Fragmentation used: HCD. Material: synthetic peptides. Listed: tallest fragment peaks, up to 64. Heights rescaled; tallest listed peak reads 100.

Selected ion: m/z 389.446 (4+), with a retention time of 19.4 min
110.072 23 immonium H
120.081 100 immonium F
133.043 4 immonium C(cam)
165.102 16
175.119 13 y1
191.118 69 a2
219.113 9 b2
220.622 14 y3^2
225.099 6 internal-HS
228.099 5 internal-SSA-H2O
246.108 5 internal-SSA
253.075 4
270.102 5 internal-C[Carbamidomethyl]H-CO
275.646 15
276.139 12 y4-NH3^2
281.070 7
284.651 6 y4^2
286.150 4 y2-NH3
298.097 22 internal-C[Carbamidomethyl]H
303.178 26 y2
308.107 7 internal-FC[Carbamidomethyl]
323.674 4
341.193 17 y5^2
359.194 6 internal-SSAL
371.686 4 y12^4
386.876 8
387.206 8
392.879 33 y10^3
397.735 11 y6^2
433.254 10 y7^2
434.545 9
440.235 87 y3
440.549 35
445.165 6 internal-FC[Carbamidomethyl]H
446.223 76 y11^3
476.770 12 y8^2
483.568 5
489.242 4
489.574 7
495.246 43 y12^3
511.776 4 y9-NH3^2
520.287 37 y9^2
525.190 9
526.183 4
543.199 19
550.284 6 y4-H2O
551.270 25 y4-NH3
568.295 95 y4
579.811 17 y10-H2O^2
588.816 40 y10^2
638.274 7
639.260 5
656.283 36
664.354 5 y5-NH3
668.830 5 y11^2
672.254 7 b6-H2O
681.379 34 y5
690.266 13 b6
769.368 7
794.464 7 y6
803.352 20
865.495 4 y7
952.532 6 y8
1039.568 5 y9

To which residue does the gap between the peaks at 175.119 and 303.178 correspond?
Observed difference: 128.059. Matching residue: glutamine (Q). Residue mass: 128.059.

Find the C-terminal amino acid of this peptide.
R, that is, arginine.

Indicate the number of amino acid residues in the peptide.
It has 13 residues.

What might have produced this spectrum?
  AFC[Carbamidomethyl]HSSALIQHQR [almost certain, 99%]